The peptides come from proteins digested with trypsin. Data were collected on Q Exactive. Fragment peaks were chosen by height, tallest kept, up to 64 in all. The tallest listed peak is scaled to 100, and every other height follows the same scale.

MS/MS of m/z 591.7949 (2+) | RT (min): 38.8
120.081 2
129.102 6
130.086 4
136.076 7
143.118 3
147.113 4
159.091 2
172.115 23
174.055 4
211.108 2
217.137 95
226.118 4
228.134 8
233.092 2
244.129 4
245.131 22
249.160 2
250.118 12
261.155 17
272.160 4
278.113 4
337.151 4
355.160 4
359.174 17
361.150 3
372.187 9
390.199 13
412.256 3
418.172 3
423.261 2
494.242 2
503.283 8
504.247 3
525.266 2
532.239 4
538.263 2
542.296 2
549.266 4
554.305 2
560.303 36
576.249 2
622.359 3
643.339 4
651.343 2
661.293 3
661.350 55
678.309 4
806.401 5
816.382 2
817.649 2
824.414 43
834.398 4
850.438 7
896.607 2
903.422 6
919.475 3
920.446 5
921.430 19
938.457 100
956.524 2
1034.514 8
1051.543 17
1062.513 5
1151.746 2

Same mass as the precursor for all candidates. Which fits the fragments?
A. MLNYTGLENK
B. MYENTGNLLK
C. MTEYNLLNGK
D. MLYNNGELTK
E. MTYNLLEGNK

Option: A; peptide: MLNYTGLENK. How many b and y ions match? 11 for A, 2 for B, 3 for C, 5 for D and 5 for E.

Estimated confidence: 99%
Matched peaks: 938.457 (y8+); 217.137 (a2+); 661.350 (y6+); 824.414 (y7+); 560.303 (y5+); 245.131 (b2+); 921.430 (y8-NH3+); 261.155 (y2+); 1051.543 (y9+); 359.174 (b3+); 390.199 (y3+); 250.118 (int(NY-CO)); 372.187 (y3-H2O+); 503.283 (y4+); 228.134 (int(LN)); 1034.514 (y9-NH3+); 136.076 (Imm-Y); 129.102 (y1-H2O+); 806.401 (y7-H2O+); 920.446 (y8-H2O+); 278.113 (int(NY)); 643.339 (y6-H2O+); 130.086 (y1-NH3+); 272.160 (int(TGL)); 147.113 (y1+); 244.129 (y2-NH3+); 542.296 (y5-H2O+)